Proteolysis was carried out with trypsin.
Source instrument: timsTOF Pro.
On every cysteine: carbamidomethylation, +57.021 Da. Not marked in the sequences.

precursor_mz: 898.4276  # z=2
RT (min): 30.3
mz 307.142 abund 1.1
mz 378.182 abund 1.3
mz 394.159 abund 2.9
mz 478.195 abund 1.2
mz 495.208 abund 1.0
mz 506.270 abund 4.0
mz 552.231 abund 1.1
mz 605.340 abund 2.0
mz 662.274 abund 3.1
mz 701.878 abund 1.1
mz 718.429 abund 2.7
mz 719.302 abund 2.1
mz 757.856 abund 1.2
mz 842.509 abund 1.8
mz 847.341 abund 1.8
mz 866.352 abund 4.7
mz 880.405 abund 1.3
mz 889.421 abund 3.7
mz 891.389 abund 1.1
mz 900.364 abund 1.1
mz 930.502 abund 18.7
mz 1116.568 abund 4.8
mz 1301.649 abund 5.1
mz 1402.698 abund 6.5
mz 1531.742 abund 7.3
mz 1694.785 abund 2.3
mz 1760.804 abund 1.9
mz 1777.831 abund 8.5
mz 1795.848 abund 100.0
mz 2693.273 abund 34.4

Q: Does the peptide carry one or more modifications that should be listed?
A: Negative.

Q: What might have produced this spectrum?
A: TYETGQGEPDLVKACK, probability 99%

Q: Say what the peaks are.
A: 1795.848 precursor | 930.502 y8 | 1531.742 y14 | 1402.698 y13 | 1301.649 y12 | 1116.568 y10 | 866.352 b8 | 506.270 y4 | 889.421 precursor-H2O²⁺ | 662.274 b6-H2O | 394.159 b3 | 718.429 y6 | 1694.785 y15 | 719.302 b7-H2O | 605.340 y5 | 378.182 y3 | 757.856 y14-NH3²⁺ | 552.231 b5 | 307.142 y2 | 495.208 b4

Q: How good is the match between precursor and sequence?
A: By calculation the m/z is 898.4302, which means an error of -2.9 ppm.

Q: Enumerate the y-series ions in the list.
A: y2, y3, y4, y5, y6, y8, y10, y12, y13, y14 and y15.

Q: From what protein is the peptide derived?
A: Serotransferrin (B3GPN3, Cyprinus carpio), residues 650 to 665 (shared; other genes: 5).